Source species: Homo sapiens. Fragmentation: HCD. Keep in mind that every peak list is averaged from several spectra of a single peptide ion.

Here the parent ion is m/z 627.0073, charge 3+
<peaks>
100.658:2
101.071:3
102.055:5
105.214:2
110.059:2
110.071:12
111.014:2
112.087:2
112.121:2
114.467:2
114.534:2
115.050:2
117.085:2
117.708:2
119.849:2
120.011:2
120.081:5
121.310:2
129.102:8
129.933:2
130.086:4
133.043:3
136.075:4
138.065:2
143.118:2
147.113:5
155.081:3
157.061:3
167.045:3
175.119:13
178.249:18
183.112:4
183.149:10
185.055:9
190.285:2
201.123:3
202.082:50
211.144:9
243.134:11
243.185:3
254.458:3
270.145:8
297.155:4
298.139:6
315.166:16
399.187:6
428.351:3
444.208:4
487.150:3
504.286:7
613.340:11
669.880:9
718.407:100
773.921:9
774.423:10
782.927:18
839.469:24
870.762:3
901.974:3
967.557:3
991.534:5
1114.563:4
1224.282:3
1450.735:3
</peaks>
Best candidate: SNLEPLFAGYIETLRR - 90%
Elemental formula: C85H135N23O25; Calculated monoisotopic mass: 1877.9999 Da; Matched intensity: 69%; Cleavages seen: 7 of 15; Protein: Keratin, type II cuticular Hb3 (KRT83, P78385); Residues: 154-169; Organism: Homo sapiens; Order not fixed by the main ion series: S1-N2, F7-A8, G9-R15
Ion assignments: y(1) (175.119); y(8)(2+) (504.286); y(10)(2+) (613.340); y(11)(2+) (669.880); y(12)(2+) (718.407); y(13)(2+) (782.927); y(14)(2+) (839.469); b(2) (202.082); b(3) (315.166); b(4) (444.208); y(13)-H2O(2+) (773.921); b(2)-NH3 (185.055); b(3)-H2O (297.155); b(3)-NH3 (298.139); internal PL-CO (183.149); internal PL (211.144); internal LE (243.134); Imm-E (102.055); Imm-R-NH3 (112.087); Imm-F (120.081); Imm-Y (136.075); y(13)-H2O(2+)+i (774.423)